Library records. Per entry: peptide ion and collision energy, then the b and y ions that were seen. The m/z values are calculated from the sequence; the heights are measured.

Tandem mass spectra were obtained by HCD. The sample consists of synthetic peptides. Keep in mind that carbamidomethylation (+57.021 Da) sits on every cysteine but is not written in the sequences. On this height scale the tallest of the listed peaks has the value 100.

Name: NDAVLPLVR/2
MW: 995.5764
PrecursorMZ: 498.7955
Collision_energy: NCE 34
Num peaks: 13
175.119 34 y1
230.077 74 b2
242.666 7 y4^2
274.187 4 y2
299.208 2 y5^2
301.114 75 b3
387.271 3 y3
400.183 10 b4
484.324 100 y4
597.408 98 y5
696.477 73 y6
767.514 69 y7
882.541 10 y8

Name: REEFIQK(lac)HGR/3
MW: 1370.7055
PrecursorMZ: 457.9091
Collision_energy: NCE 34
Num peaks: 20
175.119 22 y1
185.103 19 y3^2
232.140 32 y2
285.161 8 y4^2
286.151 6 b2
338.177 9 b5^2
349.191 1 y5^2
369.199 59 y3
405.733 2 y6^2
415.194 65 b3
502.264 1 b7^2
562.262 100 b4
569.315 51 y4
608.309 2 y9^2
675.346 31 b5
697.374 42 y5
803.405 27 b6
810.458 5 y6
957.526 1 y7
1003.521 6 b7

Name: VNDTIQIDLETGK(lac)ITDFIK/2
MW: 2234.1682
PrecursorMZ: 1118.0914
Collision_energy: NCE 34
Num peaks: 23
147.113 35 y1
214.119 49 b2
260.197 16 y2
329.146 57 b3
407.265 33 y3
430.193 75 b4
522.292 29 y4
543.277 28 b5
623.340 82 y5
671.336 22 b6
736.424 52 y6
784.420 9 b7
899.447 3 b8
936.540 13 y7
993.562 42 y8
1094.609 68 y9
1141.573 5 b10
1223.652 45 y10
1336.736 37 y11
1451.763 100 y12
1564.847 55 y13
1692.905 31 y14
1805.990 5 y15

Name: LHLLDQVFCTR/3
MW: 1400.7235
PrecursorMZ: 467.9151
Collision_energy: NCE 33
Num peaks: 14
175.119 13 y1
218.602 2 y3^2
251.150 31 b2
276.167 10 y2
292.136 8 y4^2
296.676 3 b5^2
364.234 31 b3
436.197 41 y3
477.318 10 b4
583.266 100 y4
592.345 21 b5
682.334 14 y5
720.404 20 b6
819.472 2 b7

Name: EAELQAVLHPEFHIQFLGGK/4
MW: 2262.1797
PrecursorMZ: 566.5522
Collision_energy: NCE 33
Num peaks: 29
147.113 11 y1
201.087 17 b2
204.134 8 y2
261.156 24 y3
261.158 24 y5^2
325.187 3 y6^2
330.130 5 b3
374.240 11 y4
424.896 3 y11^3
450.259 9 y8^2
470.582 21 y12^3
508.277 9 y13^3
521.308 12 y5
523.793 16 y9^2
541.300 10 y14^3
564.979 18 y15^3
636.840 100 y11^2
649.367 26 y6
705.370 28 y12^2
706.365 13 b19^3
761.912 14 y13^2
762.451 24 y7
811.446 13 y14^2
846.965 29 y15^2
899.510 8 y8
910.994 6 y16^2
1046.578 12 y9
1175.621 3 y10
1272.674 53 y11

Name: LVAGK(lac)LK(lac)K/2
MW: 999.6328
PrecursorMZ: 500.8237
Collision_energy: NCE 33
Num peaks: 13
147.113 11 y1
213.160 26 b2
284.197 2 b3
330.718 3 y4^2
341.218 1 b4
347.229 25 y2
359.229 2 y5^2
394.747 4 y6^2
460.313 14 y3
660.429 5 y4
717.451 20 y5
788.488 100 y6
887.556 13 y7